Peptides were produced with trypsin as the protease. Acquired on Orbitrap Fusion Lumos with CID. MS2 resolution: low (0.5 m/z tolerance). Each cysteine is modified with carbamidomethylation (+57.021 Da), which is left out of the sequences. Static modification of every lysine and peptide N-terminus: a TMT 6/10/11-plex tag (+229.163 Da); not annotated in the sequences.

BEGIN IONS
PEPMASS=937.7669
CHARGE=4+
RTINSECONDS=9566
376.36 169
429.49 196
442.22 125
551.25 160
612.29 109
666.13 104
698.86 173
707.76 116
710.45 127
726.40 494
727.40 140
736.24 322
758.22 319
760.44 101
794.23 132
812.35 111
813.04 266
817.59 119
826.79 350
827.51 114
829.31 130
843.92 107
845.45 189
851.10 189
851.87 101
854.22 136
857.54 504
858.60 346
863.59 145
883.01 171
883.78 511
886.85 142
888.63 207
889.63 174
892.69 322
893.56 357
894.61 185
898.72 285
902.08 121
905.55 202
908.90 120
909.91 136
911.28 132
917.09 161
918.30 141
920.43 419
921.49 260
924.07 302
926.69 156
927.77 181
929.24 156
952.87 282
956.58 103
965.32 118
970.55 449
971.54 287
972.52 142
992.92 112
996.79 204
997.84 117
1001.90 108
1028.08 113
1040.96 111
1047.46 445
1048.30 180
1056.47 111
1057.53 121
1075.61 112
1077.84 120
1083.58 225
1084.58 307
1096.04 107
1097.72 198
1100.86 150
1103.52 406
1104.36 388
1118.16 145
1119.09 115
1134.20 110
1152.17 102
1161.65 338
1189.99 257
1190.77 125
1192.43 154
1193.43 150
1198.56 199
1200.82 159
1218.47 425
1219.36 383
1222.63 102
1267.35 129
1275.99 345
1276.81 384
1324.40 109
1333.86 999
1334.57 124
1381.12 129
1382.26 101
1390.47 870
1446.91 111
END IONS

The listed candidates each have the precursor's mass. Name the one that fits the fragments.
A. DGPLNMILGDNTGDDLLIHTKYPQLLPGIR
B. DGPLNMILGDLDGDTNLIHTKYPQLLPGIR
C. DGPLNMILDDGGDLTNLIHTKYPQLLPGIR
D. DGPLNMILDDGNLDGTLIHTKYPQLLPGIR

C, i.e. DGPLNMILDDGGDLTNLIHTKYPQLLPGIR. Matched b and y fragment ions: 20 for A, 23 for B, 29 for C and 23 for D.

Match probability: 99%
Ion assignments: b_6 at 857.54; b_5 at 726.40; b_7 at 970.55; y_16²⁺ at 1047.46; y_20²⁺ at 1218.47; y_17²⁺ at 1103.52; y_8 at 893.56; y_12²⁺ at 826.79; b_6 13C at 858.60; y_21²⁺ at 1275.99; y_18²⁺ at 1161.65; y_17³⁺ at 736.24; y_11²⁺ at 758.22; b_7 13C at 971.54; y_19²⁺ at 1189.99; b_8 at 1083.58; y_15²⁺ at 996.79; b_9 at 1198.56; y_8 13C at 894.61; b_5 13C at 727.40; y_4 at 442.22; y_9 at 1056.47; b_4 at 612.29